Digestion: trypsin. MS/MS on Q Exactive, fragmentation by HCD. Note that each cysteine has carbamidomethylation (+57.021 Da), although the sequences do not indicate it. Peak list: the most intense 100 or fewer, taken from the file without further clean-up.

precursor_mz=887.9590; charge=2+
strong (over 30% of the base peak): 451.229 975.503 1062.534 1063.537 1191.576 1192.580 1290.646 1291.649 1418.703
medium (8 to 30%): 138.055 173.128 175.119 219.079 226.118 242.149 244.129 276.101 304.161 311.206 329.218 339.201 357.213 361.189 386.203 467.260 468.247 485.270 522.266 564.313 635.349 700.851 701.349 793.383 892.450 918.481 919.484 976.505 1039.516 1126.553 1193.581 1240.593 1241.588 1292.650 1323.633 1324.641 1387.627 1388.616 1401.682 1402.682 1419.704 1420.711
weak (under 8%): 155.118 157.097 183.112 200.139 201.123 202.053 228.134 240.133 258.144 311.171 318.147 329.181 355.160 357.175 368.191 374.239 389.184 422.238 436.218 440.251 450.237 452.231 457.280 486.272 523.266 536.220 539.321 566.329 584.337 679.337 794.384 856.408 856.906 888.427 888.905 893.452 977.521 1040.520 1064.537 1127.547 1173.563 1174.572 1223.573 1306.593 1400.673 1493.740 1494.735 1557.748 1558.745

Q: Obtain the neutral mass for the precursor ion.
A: M = (m/z − 1.00728) × 2 = 1773.903 Da.

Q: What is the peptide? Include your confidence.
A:
1) VGSIQVESGPWLAFER: 0.99

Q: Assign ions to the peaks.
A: y1+ +R = 175.119; y2+ +E = 304.161; y3+ +F = 451.229; y4+ +A = 522.266; y5+ +L = 635.349; y7+ +PW = 918.481; y8+ +G = 975.503; y9+ +S = 1062.534; y10+ +E = 1191.576; y11+ +V = 1290.646; y12+ +Q = 1418.703; b2+ +VG = 157.097; b3+ +S = 244.129; b4+ +I = 357.213; b5+ +Q = 485.270; b6+ +V = 584.337; y10-H2O+ = 1173.563; y12-NH3+ = 1401.682; y12-H2O++ = 700.851; b3-H2O+ = 226.118; b4-H2O+ = 339.201; b5-H2O+ = 467.260; b5-NH3+ = 468.247; b6-H2O+ = 566.329; a4+ = 329.218; int(SI-CO) = 173.128; int(SI-H2O) = 183.112; int(QV-CO) = 200.139; int(SI) = 201.123; int(QV) = 228.134; int(GSI-H2O) = 240.133; int(IQ) = 242.149; int(GSI) = 258.144; int(SIQ-H2O) = 311.171; int(SIQ) = 329.181; int(QVE) = 357.175; int(GSIQ) = 386.203; y3+ isotope = 452.231; b5+ isotope = 486.272; y4+ isotope = 523.266; y12-H2O++ isotope = 701.349; y7+ isotope = 919.484; y8+ isotope = 976.505; y9+ isotope = 1063.537; y9+ 2nd isotope = 1064.537; y10-H2O+ isotope = 1174.572; y10+ isotope = 1192.580; y10+ 2nd isotope = 1193.581; y11+ isotope = 1291.649; y11+ 2nd isotope = 1292.650; y12-NH3+ isotope = 1402.682; y12+ isotope = 1419.704; y12+ 2nd isotope = 1420.711

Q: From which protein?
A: Beta-crystallin B3 (Crybb3, Q9JJU9), residues 56 to 71.

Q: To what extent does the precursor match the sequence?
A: From the calculated m/z, 887.9598, an error of -0.9 ppm follows.